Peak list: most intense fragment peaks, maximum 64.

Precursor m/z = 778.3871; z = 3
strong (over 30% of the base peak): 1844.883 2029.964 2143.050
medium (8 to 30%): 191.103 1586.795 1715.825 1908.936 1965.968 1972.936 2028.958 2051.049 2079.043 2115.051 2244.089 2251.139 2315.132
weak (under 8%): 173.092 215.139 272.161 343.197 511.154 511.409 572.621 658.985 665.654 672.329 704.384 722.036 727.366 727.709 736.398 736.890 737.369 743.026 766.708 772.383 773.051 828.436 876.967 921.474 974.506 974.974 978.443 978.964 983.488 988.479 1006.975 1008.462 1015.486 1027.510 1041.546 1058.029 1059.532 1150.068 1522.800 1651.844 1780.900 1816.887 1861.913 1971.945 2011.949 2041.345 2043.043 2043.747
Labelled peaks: b17 2029.964, b18 2143.050, b15 1844.883, b17-CH4SO 1965.968, b18-CH4SO 2079.043, a18 2115.051, b16 1972.936, b19 2244.089, y2 191.103, b14 1715.825, b16-CH4SO 1908.936, b13 1586.795, b17-H2O 2011.949, b14-CH4SO 1651.844, b13-CH4SO 1522.800, a15 1816.887, b17(2+) 1015.486, y2-H2O 173.092, y4-H2O 343.197, int(GLT) 272.161, b17-NH3(2+) 1006.975, int(LT) 215.139, precursor-H2O(3+) 772.383
Possible sequences: {"[Acetyl]-M[Oxidation]EKLRRVLSGQDDEEQGLTA": 0.90}
Chemical formula: C95H161N29O37S
Calculated monoisotopic mass: 2332.1329 Da
Precursor mass error: +2.8 ppm
Share of listed intensity explained: 73%
Backbone bonds with an ion: 7 of 19
Protein match: Vesicle transport protein SFT2A (SFT2D1, Q8WV19)
Position in protein: 1-20
Species: Homo sapiens

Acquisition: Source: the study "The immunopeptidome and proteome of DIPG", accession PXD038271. Derived from Homo sapiens. Conditions of this sample: strain: SU-DIPG35; material: cultured cells; health: diffuse intrinsic pontine glioma; medium: tumor stem medium; extract: HLA-A2 peptide pull-down (BB7.2); method: Q Exactive Plus, nanoLC-MS/MS DDA. The analysis was done without digesting the sample with a protease.